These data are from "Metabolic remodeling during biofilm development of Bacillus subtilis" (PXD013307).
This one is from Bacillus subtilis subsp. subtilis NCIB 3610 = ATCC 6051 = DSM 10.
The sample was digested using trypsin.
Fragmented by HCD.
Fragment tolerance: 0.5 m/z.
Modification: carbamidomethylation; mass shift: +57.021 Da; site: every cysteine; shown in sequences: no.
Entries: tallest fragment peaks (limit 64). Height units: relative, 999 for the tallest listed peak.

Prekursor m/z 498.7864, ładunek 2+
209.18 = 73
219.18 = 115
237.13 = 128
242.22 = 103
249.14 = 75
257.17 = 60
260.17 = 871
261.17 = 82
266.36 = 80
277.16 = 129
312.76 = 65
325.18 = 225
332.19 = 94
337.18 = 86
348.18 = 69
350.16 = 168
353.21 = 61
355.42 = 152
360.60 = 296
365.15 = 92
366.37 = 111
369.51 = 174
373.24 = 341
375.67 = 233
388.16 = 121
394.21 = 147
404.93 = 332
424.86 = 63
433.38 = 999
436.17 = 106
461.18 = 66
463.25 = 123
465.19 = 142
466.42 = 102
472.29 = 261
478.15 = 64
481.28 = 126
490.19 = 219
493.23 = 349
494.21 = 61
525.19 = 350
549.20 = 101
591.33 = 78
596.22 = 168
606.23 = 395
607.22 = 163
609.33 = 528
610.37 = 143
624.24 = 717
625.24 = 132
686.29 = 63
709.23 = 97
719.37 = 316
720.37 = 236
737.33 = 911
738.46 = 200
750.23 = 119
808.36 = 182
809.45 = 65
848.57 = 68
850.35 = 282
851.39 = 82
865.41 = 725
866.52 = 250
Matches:
1) MGAQHVIIK (confidence 0.99)
PTMs: none
Elemental formula: C44H77N13O11S
Monoisotopic mass: 995.5586 Da
Precursor error: -0.4 ppm
Share of listed intensity explained: 60%
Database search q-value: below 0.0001
From protein: Hydroxymethylpyrimidine/phosphomethylpyrimidine kinase (thiD, O31620)
Species: Bacillus subtilis
Stretches of unproven order: A3-Q4
Peaks accounted for:
209.18 = 73 (n/a)
219.18 = 115 (n/a)
237.13 = 128 (n/a)
242.22 = 103 (n/a)
249.14 = 75 (n/a)
257.17 = 60 (n/a)
260.17 = 871 (y2)
261.17 = 82 (n/a)
266.36 = 80 (n/a)
277.16 = 129 (n/a)
312.76 = 65 (b6++)
325.18 = 225 (n/a)
332.19 = 94 (n/a)
337.18 = 86 (n/a)
348.18 = 69 (n/a)
350.16 = 168 (n/a)
353.21 = 61 (n/a)
355.42 = 152 (n/a)
360.60 = 296 (n/a)
365.15 = 92 (n/a)
366.37 = 111 (n/a)
369.51 = 174 (n/a)
373.24 = 341 (y3)
375.67 = 233 (n/a)
388.16 = 121 (b4)
394.21 = 147 (n/a)
404.93 = 332 (y7++)
424.86 = 63 (n/a)
433.38 = 999 (y8++)
436.17 = 106 (n/a)
461.18 = 66 (n/a)
463.25 = 123 (n/a)
465.19 = 142 (n/a)
466.42 = 102 (n/a)
472.29 = 261 (y4)
478.15 = 64 (n/a)
481.28 = 126 (n/a)
490.19 = 219 (n/a)
493.23 = 349 (n/a)
494.21 = 61 (n/a)
525.19 = 350 (b5)
549.20 = 101 (n/a)
591.33 = 78 (y5-H2O)
596.22 = 168 (a6)
606.23 = 395 (b6-H2O)
607.22 = 163 (n/a)
609.33 = 528 (y5)
610.37 = 143 (y5 isotope)
624.24 = 717 (b6)
625.24 = 132 (b6 isotope)
686.29 = 63 (n/a)
709.23 = 97 (n/a)
719.37 = 316 (n/a)
720.37 = 236 (n/a)
737.33 = 911 (y6 or b7)
738.46 = 200 (n/a)
750.23 = 119 (n/a)
808.36 = 182 (y7)
809.45 = 65 (y7 isotope)
848.57 = 68 (y8-NH3)
850.35 = 282 (b8)
851.39 = 82 (b8 isotope)
865.41 = 725 (y8)
866.52 = 250 (y8 isotope)